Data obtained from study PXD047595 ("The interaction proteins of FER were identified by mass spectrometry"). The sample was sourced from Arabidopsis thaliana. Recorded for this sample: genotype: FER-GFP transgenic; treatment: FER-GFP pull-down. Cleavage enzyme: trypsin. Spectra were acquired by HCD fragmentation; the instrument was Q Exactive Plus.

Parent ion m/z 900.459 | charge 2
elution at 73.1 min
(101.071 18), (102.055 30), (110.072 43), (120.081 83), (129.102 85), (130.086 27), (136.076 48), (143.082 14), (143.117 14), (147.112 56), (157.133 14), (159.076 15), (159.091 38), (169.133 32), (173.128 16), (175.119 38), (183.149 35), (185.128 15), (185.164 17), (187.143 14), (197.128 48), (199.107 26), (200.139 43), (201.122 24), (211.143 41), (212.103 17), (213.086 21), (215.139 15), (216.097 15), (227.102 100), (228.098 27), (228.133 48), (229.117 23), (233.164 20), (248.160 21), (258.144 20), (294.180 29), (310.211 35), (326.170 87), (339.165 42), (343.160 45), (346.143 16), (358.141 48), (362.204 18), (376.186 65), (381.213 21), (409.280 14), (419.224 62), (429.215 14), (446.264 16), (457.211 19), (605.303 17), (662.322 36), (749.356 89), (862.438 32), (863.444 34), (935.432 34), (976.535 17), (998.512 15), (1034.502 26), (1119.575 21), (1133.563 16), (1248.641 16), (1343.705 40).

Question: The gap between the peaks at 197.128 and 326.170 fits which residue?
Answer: It works out to 129.042, which fits glutamate (E) (residue mass 129.043).

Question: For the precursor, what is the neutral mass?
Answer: (m/z − 1.00728) × 2 = 1798.903 Da.

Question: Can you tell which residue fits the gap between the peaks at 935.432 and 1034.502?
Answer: The difference is 99.070, which corresponds to valine (V), residue mass 99.068.

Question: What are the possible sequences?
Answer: VPEMPLVVSDSAEAVEK (0.99)

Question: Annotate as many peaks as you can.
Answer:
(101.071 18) ?, (102.055 30) E immonium, (110.072 43) ?, (120.081 83) ?, (129.102 85) y1-H2O, (130.086 27) y1-NH3, (136.076 48) ?, (143.082 14) ?, (143.117 14) ?, (147.112 56) y1, (157.133 14) ?, (159.076 15) ?, (159.091 38) ?, (169.133 32) a2, (173.128 16) ?, (175.119 38) ?, (183.149 35) ?, (185.128 15) ?, (185.164 17) ?, (187.143 14) ?, (197.128 48) b2, (199.107 26) ?, (200.139 43) ?, (201.122 24) ?, (211.143 41) ?, (212.103 17) ?, (213.086 21) ?, (215.139 15) ?, (216.097 15) ?, (227.102 100) ?, (228.098 27) ?, (228.133 48) ?, (229.117 23) ?, (233.164 20) ?, (248.160 21) ?, (258.144 20) y2-H2O, (294.180 29) ?, (310.211 35) int. PLV, (326.170 87) b3, (339.165 42) ?, (343.160 45) ?, (346.143 16) ?, (358.141 48) int. PEM, (362.204 18) ?, (376.186 65) ?, (381.213 21) ?, (409.280 14) int. PLVV, (419.224 62) ?, (429.215 14) a4, (446.264 16) y4, (457.211 19) b4, (605.303 17) ?, (662.322 36) ?, (749.356 89) ?, (862.438 32) ?, (863.444 34) ?, (935.432 34) y9, (976.535 17) ?, (998.512 15) ?, (1034.502 26) y10, (1119.575 21) ?, (1133.563 16) y11, (1248.641 16) ?, (1343.705 40) y13.

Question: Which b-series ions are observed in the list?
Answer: b2, b3 and b4.

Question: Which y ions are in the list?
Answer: y1, y4, y9, y10, y11 and y13.

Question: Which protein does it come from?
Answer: Large ribosomal subunit protein uL4y (RPL4D, P49691), residues 153 to 169; it is shared, with other genes numbering 7.

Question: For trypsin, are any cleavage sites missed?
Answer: No.